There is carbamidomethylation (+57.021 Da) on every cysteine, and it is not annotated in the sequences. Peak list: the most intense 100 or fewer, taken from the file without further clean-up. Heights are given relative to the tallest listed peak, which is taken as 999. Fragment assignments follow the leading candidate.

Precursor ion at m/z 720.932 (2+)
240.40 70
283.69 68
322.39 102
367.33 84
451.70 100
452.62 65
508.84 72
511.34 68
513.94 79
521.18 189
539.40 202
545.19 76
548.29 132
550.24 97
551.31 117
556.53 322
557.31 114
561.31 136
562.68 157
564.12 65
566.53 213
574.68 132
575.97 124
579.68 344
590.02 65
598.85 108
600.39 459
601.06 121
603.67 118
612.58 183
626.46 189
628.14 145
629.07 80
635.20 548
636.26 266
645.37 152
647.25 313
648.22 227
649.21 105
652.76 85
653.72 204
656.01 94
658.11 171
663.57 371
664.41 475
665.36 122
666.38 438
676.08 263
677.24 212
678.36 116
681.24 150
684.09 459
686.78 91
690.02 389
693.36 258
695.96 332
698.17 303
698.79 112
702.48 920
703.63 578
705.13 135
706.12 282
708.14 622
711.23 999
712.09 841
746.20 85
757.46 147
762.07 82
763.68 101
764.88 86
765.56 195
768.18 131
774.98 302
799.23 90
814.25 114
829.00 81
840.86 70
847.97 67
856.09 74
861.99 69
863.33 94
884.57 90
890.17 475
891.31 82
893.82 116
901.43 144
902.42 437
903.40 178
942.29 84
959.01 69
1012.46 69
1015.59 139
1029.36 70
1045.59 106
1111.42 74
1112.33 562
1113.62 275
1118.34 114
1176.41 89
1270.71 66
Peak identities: y10 1112.33; b9 890.17; y13²⁺ 664.41; y11²⁺ 600.39; y6 666.38; y8 902.42; y10²⁺ 556.53; b8 774.98; b7 676.08; b6-H2O 521.18; y8 13C 903.40; b7-H2O 658.11; y5 551.31; y8²⁺ 451.70; b9 13C 891.31
Likeliest peptide: LGASPLHVDLATLK[+6.0201]
Reliability: 0.99
Mods: a heavy SILAC label on K14; Formula: C59[13C]6H111N17O19; Monoisotopic mass: 1439.8443 Da; Bond coverage: 7 of 13; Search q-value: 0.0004; Protein match: V-type proton ATPase subunit S1 (Atp6ap1, Q9R1Q9); Protein positions: 146-159; Taxon: Mus musculus; Order not fixed by the main ion series: G2-A3, P5-L6, L10-K14

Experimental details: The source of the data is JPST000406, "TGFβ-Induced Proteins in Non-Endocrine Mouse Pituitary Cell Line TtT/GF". In terms of species, the sample is from Mus musculus. Digestion: trypsin. Note that the instrument was LTQ Orbitrap. Low-resolution MS/MS; allow 0.5 m/z on fragment masses.